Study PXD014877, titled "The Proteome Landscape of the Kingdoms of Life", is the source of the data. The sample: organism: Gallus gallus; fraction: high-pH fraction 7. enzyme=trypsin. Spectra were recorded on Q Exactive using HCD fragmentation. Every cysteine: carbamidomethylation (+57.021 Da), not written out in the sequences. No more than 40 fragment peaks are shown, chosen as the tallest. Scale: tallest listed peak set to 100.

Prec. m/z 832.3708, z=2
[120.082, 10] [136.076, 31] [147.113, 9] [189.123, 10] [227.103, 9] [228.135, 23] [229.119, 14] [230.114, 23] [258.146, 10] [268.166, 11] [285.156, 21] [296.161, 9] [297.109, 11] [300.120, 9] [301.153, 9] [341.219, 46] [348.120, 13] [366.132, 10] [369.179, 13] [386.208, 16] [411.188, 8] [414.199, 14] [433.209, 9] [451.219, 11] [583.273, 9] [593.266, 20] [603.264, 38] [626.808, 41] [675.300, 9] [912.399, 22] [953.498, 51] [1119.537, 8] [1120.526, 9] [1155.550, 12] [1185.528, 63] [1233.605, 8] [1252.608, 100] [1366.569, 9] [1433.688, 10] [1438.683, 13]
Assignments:
mz,ion
147.11,y1
603.26,y5
1185.53,y10
593.27,y10 2+
229.12,b2
258.15,y2-H2O
348.12,int. N(deam)SY-H2O
366.13,int. N(deam)SY
583.27,int. PEENL
136.08,immonium Y
First choice: IN(deam)SYPEENLPDDEK (moderate)